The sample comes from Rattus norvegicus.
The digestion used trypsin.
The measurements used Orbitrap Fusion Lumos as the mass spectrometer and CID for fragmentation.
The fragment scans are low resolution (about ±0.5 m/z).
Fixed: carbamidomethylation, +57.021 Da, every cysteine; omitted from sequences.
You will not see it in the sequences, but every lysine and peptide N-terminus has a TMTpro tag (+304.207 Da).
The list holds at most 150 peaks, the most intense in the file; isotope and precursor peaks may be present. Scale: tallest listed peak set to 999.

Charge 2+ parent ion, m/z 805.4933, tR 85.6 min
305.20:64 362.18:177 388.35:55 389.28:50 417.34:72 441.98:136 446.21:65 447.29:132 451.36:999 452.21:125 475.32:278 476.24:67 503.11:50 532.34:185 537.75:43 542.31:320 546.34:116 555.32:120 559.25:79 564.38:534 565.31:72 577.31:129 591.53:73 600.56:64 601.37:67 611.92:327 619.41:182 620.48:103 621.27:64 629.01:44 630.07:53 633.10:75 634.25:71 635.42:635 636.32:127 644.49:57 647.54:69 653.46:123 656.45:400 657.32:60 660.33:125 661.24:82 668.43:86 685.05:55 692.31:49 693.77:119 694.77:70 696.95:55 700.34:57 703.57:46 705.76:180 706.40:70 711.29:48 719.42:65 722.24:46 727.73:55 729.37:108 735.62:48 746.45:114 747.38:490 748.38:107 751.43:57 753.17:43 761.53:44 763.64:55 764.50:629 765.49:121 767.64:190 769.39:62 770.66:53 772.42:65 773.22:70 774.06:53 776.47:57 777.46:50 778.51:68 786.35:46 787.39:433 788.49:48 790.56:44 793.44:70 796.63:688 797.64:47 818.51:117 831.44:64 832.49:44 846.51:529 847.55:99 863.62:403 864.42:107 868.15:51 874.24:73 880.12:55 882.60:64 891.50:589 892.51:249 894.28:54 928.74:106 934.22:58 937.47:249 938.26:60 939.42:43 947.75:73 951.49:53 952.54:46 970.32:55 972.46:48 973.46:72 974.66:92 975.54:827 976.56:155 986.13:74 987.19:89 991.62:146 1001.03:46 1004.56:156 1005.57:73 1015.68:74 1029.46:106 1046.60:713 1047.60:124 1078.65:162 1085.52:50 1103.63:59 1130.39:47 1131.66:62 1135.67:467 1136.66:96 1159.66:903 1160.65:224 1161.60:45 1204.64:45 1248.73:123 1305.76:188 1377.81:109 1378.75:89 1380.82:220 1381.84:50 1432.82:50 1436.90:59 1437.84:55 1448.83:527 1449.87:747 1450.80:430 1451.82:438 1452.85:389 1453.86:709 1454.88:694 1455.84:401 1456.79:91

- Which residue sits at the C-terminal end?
  Lysine [K].

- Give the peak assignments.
  451.36 y1 +K; 564.38 y2 +L; 635.42 y3 +A; 764.50 y4 +E; 863.62 y5 +V; 991.62 y6 +Q; 1078.65 y7 +S; 1135.67 y8 +G; 1248.73 y9 +L; 362.18 b1 +G; 475.32 b2 +L; 532.34 b3 +G; 619.41 b4 +S; 747.38 b5 +Q; 846.51 b6 +V; 975.54 b7 +E; 1046.60 b8 +A; 1159.66 b9 +L; 546.34 y2-H2O; 746.45 y4-H2O; 601.37 b4-H2O; 729.37 b5-H2O; 447.29 a2; 719.42 a5; 818.51 a6; 1131.66 a9; 796.63 precursor-H2O 2+; 452.21 y1 iso1; 476.24 b2 iso1; 565.31 y2 iso1; 636.32 y3 iso1; 748.38 b5 iso1; 765.49 y4 iso1; 847.55 b6 iso1; 864.42 y5 iso1; 976.56 b7 iso1; 1047.60 b8 iso1; 1136.66 y8 iso1; 1160.65 b9 iso1

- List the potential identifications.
  GLGSQVEALK [99%]